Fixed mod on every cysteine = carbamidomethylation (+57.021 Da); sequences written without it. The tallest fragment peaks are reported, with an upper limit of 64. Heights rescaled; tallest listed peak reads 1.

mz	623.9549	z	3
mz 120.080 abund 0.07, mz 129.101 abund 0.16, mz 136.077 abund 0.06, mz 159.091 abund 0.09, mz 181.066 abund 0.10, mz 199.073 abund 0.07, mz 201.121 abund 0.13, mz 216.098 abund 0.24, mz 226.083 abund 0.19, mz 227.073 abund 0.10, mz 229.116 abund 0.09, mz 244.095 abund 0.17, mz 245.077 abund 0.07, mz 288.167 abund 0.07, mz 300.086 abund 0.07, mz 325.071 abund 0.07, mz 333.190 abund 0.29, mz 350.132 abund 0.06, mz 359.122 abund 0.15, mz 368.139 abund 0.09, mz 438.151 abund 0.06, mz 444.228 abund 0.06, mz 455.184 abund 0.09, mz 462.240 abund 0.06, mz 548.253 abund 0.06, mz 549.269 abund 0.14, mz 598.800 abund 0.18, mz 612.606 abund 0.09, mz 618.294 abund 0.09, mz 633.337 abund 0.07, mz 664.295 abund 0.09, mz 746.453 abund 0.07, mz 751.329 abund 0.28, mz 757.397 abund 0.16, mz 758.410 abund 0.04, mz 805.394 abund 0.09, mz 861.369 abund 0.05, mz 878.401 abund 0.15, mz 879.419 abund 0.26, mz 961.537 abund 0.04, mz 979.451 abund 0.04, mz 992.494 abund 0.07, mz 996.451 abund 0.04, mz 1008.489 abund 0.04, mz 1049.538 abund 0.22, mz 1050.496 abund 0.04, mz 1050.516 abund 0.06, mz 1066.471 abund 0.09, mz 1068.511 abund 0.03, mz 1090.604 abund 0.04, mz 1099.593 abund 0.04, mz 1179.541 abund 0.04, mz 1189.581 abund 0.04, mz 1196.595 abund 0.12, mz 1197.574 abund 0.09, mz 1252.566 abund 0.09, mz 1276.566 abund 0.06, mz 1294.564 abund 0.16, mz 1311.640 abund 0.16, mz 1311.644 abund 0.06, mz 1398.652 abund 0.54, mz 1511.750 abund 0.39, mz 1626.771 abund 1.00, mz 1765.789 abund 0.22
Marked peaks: {"y2": 333.190, "y3": 462.240, "y4": 549.269, "y5": 664.295, "y6": 751.329, "y7": 879.419, "y8": 992.494, "y9": 1049.538, "y10": 1196.595, "y10^2": 598.800, "y11": 1311.640, "y12": 1398.652, "y13": 1511.750, "y14": 1626.771, "y15^2": 878.401, "b2": 244.095, "b3": 359.122, "y1-H2O": 129.101, "y3-H2O": 444.228, "b2-H2O": 226.083, "b4-NH3": 455.184, "a2": 216.098, "internal ED": 245.077, "imm F": 120.080, "imm W": 159.091}
Proposed peptide: NEDLSDFGLKSDSEWK
Probability correct: 0.99
Alternative assignments: none in contention
Theoretical neutral mass: 1868.8428 Da
Matched intensity: 64%
Bonds covered: 14 of 15
Order not shown by the fragments: W15-K16

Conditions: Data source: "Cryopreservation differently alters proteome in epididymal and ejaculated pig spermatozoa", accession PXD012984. Organism: Sus scrofa domesticus. The sample: material: spermatozoa. enzyme=trypsin. Instrument of acquisition: TripleTOF 5600.